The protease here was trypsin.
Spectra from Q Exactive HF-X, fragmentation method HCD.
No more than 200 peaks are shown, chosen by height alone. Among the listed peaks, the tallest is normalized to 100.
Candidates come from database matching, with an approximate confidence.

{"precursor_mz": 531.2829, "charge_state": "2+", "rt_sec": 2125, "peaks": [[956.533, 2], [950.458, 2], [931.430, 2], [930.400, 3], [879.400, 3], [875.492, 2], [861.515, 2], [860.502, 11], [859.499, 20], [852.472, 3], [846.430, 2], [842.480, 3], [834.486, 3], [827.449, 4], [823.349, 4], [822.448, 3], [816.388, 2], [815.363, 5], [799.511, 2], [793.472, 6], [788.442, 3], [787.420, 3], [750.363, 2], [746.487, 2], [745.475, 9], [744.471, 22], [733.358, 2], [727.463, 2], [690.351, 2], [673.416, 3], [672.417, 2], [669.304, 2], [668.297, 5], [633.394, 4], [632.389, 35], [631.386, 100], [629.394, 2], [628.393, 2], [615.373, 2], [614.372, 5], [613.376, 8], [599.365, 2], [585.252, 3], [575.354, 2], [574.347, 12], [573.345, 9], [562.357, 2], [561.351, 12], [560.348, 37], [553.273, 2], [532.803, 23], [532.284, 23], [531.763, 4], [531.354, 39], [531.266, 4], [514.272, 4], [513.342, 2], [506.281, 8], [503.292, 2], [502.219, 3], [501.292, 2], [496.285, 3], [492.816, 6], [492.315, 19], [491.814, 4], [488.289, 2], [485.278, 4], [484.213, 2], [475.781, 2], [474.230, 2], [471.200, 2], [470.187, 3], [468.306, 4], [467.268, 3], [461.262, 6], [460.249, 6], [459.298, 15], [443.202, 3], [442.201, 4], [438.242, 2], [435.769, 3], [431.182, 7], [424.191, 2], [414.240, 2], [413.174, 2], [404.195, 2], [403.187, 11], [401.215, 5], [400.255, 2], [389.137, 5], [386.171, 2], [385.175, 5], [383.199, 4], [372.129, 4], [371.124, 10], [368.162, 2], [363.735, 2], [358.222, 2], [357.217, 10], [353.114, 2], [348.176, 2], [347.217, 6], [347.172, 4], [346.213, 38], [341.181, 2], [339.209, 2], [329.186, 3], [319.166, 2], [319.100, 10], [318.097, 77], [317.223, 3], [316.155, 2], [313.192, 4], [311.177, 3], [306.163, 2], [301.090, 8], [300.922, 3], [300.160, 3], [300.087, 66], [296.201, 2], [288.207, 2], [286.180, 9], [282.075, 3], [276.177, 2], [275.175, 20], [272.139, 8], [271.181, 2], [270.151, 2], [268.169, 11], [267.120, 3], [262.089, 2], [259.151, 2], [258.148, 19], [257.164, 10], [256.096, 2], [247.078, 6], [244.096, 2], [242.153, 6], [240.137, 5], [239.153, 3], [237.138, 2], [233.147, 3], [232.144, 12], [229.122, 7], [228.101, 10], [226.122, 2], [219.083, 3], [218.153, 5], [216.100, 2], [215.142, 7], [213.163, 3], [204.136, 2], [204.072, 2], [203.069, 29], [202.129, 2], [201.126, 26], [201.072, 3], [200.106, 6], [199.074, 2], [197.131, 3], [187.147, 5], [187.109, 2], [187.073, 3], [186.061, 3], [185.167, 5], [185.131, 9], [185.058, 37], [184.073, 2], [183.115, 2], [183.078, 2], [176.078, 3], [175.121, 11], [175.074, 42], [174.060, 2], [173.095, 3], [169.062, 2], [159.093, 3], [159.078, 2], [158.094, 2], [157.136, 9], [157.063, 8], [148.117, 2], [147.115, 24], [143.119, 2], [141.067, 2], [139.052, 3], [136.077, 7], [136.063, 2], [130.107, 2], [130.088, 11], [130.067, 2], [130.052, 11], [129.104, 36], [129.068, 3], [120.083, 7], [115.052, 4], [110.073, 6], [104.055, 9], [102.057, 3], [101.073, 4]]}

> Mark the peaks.
147.115 [y1+ +K], 275.175 [y2+ +Q], 346.213 [y3+ +A], 459.298 [y4+ +I], 560.348 [y5+ +T], 631.386 [y6+ +A], 744.471 [y7+ +I], 859.499 [y8+ +D], 203.069 [b2+ +DS], 318.097 [b3+ +D], 431.182 [b4+ +I], 502.219 [b5+ +A], 129.104 [y1-H2O+], 130.088 [y1-NH3+], 257.164 [y2-H2O+], 258.148 [y2-NH3+], 329.186 [y3-NH3+], 613.376 [y6-H2O+], 363.735 [y7-H2O++], 842.480 [y8-NH3+], 185.058 [b2-H2O+], 300.087 [b3-H2O+], 413.174 [b4-H2O+], 484.213 [b5-H2O+], 175.074 [a2+], 403.187 [a4+], 157.136 [internal-IA-CO], 173.095 [internal-AT], 185.131 [internal-IA], 187.147 [internal-TI-CO], 197.131 [internal-TI-H2O], 200.106 [internal-AQ], 201.126 [internal-DI-CO], 215.142 [internal-TI], 229.122 [internal-DI], 268.169 [internal-IAT-H2O], 286.180 [internal-IAT], 300.160 [internal-DIA], 313.192 [internal-IAQ], 316.155 [internal-SDI], 357.217 [internal-ATIA], 414.240 [internal-TIAQ], 101.073 [imm. Q], 148.117 [y1+ 13C], 176.078 [a2+ 13C], 186.061 [b2-H2O+ 13C], 202.129 [internal-DI-CO 13C], 204.072 [b2+ 13C], 259.151 [y2-NH3+ 13C], 276.177 [y2+ 13C], 301.090 [b3-H2O+ 13C], 319.100 [b3+ 13C], 347.217 [y3+ 13C], 358.222 [internal-ATIA 13C], 561.351 [y5+ 13C], 562.357 [y5+ 13C2], 632.389 [y6+ 13C], 633.394 [y6+ 13C2], 745.475 [y7+ 13C], 860.502 [y8+ 13C]

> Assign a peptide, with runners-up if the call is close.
{"DSDIATIAQK": "99%"}

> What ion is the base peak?
m/z: 631.386 | Ion: y6+ | Description: the last 6 residues (ATIAQK), charge 1+

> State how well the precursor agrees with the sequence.
Calculated m/z 531.2773 implies an error of +10.5 ppm.

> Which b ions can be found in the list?
b2, b3, b4 and b5.

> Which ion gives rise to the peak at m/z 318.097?
m/z 318.097 = b3+; the first 3 residues (DSD), charge 1+.